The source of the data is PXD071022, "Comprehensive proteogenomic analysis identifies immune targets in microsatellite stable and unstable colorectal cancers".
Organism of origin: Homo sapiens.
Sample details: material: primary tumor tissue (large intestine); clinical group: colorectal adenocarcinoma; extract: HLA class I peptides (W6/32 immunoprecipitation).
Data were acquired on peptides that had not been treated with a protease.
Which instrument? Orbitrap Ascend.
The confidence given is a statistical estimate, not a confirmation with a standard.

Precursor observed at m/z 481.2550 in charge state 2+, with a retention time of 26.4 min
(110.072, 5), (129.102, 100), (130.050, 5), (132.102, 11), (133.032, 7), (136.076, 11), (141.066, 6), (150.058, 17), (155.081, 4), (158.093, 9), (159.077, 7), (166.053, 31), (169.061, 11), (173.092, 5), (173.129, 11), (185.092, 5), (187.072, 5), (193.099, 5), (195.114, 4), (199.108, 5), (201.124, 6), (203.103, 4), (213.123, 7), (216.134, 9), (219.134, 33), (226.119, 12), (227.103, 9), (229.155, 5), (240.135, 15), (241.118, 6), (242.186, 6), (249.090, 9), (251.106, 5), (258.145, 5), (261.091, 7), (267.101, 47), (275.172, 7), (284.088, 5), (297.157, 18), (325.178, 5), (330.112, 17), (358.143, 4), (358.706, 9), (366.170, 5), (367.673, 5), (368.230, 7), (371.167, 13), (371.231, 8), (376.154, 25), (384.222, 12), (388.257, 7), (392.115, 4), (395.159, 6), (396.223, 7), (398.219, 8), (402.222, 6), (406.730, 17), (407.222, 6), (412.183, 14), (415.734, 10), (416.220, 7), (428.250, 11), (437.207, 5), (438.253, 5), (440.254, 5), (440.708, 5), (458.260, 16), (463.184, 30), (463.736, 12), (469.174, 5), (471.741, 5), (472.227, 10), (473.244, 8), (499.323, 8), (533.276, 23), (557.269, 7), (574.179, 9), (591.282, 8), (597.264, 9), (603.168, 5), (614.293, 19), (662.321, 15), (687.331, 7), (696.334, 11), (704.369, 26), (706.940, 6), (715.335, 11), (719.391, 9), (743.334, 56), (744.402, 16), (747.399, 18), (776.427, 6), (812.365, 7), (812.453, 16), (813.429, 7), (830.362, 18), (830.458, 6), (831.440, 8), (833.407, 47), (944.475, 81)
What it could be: {"KEIKSPEM": 0.99}
Modifications: none
Elemental formula: C41H72N10O14S
Calculated monoisotopic mass: 960.4950 Da
Precursor mass error: +0.4 ppm
Matched intensity: 21%
Cleavages seen: 6 of 7
Protein match: Transmembrane protein 248 (TMEM248, Q9NWD8)
Protein positions: 44-51
Taxon: Homo sapiens
Neutral mass: 960.495 Da
Stretches of unproven order: P6-E7
Ion assignments:
ion	m/z
y7	833.407
y4	463.184
y6	704.369
y3	376.154
b7²⁺	406.730
y1	150.058
b7	812.453
internal EIKS	458.260
b2-H2O	240.135
b4	499.323
b3	371.231
y5	591.282
b7-NH3²⁺	398.219
y2-H2O	261.091
b2-NH3	241.118
b2	258.145
y3-H2O	358.143